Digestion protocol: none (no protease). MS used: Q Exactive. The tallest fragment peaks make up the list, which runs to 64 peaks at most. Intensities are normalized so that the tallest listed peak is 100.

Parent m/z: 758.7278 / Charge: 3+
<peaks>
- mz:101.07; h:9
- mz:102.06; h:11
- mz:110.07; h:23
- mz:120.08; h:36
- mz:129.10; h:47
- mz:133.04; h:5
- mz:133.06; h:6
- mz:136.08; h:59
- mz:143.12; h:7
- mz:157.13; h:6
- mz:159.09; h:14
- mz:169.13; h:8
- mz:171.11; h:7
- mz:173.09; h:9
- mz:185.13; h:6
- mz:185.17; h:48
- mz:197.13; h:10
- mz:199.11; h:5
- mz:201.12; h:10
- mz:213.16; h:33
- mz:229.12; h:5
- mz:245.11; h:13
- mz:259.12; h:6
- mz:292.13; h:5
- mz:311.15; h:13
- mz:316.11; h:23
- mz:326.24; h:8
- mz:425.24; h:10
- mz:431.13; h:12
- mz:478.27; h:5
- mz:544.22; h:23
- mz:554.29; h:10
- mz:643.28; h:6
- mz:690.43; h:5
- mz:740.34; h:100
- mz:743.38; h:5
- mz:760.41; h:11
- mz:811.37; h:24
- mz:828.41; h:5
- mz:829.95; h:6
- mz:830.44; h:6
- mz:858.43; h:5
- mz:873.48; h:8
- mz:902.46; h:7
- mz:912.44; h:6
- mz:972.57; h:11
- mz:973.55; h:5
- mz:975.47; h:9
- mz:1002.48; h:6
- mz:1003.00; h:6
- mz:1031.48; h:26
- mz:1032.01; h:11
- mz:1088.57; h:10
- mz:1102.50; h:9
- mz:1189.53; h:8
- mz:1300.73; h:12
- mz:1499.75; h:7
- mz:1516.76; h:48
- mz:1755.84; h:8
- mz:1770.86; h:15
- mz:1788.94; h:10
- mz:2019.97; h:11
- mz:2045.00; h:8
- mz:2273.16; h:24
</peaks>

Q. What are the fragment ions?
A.
316.11: y2
431.13: y3
544.22: y4
643.28: y5
740.34: y6
811.37: y7
1102.50: y10
1189.53: y11
213.16: b2
326.24: b3
690.43: b6
972.57: b9
1300.73: b13
2045.00: y19-NH3
478.27: b9-NH3++
185.17: a2
169.13: int(PV-CO)
197.13: int(PV)
201.12: int(IS)
229.12: int(LD)
292.13: int(AGY)
425.24: int(PVLD)
554.29: int(PGQISA)
101.07: imm. Q
110.07: imm. H
133.04: imm. C(cam)
136.08: imm. Y

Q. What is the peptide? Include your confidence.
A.
1. VIILNHPGQISAGYAPVLDC(cam)H: almost certain